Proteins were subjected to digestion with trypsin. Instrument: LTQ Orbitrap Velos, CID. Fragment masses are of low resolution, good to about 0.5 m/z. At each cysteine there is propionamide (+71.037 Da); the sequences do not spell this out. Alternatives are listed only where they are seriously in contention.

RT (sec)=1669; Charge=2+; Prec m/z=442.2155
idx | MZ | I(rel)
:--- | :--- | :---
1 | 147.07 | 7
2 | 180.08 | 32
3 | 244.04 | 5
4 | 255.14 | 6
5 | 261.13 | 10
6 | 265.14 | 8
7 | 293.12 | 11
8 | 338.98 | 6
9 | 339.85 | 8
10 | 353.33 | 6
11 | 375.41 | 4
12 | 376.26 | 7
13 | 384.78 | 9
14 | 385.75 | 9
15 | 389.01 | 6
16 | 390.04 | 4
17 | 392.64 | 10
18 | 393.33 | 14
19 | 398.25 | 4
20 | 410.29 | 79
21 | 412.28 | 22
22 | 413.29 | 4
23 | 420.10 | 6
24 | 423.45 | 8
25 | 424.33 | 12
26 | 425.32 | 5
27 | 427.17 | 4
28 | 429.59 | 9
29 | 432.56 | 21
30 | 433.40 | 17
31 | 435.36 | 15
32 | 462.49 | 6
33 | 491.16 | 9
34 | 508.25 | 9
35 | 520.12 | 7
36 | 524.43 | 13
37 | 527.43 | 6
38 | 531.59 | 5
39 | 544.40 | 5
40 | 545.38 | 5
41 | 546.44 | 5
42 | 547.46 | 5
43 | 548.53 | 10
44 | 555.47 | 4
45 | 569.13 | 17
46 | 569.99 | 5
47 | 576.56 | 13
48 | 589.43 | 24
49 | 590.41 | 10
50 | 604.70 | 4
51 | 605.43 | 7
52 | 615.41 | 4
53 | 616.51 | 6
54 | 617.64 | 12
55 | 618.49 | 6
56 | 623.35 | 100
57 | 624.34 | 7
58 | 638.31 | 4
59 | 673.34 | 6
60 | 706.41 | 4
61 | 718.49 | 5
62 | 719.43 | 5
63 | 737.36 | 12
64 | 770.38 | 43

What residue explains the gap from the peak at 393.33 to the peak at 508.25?
The difference is 114.92, which corresponds to aspartate (D), residue mass 115.03.

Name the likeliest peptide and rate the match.
LM(+15.99)DDFVK [0.99]

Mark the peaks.
y5: 623.35
y6: 770.38
y3: 393.33
b6: 737.36
b2: 261.13
b4: 491.16
y4: 508.25
y5 iso1: 624.34
y1: 147.07
b6-H2O: 719.43
b5: 638.31

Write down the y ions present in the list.
y1, y3, y4, y5 and y6.

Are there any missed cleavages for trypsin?
No.

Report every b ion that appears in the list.
b2, b4, b5 and b6.